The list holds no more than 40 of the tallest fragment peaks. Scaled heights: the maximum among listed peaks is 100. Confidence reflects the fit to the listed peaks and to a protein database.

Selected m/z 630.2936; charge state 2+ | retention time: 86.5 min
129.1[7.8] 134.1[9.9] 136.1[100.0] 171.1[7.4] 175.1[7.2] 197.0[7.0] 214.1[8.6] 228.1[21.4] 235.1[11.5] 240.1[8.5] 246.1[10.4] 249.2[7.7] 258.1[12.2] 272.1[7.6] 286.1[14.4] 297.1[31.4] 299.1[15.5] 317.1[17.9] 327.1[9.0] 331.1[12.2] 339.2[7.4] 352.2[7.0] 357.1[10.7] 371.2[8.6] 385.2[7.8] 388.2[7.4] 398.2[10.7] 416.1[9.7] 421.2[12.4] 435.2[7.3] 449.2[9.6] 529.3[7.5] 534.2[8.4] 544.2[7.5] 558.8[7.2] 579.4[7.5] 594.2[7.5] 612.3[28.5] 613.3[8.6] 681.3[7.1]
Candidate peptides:
  STGVAYVDGLYD 90%
Mods: none | Elemental formula: C56H82N12O21 | Calculated mass: 1258.5717 Da | Mass error: +0.7 ppm | Matched intensity: 50% | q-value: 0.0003 | Measured neutral mass: 1258.573 Da
Peak annotations: 136.1 is Imm-Y | 297.1 is y2 | 228.1 is b3-H2O | 317.1 is a4 | 398.2 is b5-H2O | 246.1 is b3 | 134.1 is y1 | 416.1 is b5 | 449.2 is y4-H2O | 327.1 is b4-H2O | 579.4 is b6 | 388.2 is a5 | 171.1 is b2-H2O | 681.3 is y6

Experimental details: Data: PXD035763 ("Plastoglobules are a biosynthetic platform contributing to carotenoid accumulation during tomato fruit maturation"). Biological source: Solanum lycopersicum. Experimental condition: strain: Micro-Tom; material: fruit plastoglobules. Proteins were cut into peptides with trypsin. The measurements were made on Orbitrap Exploris 480. MS2 resolution: low (0.5 m/z tolerance).